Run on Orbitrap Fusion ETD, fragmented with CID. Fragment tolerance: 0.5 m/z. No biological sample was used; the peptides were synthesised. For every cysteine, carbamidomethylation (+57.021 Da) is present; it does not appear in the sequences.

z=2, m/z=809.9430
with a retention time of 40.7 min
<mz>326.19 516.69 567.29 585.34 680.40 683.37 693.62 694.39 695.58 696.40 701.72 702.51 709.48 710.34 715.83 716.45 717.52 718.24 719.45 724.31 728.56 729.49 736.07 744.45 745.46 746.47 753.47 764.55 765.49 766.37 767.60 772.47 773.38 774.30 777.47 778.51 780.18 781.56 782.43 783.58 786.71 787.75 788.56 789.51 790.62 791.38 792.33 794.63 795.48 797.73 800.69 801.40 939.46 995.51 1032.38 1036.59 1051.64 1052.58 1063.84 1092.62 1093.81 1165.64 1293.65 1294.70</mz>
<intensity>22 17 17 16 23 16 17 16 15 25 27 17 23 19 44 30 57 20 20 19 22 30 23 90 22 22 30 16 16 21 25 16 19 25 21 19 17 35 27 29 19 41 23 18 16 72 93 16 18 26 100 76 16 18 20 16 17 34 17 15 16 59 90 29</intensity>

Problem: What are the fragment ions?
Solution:
326.19,y3
567.29,y5
680.40,y6
1092.62,y11
683.37,b5
939.46,b9
1052.58,b10
1165.64,b11
1293.65,b12
715.83,b13^2
744.45,b14^2
800.69,parent-18^2
1294.70,b12 isotope

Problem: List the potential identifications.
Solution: SYYLRGAGALLQHGL (99%)

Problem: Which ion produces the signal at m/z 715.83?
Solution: For m/z 715.83, the assignment is b13^2: the first 13 residues (SYYLRGAGALLQH), charge 2+.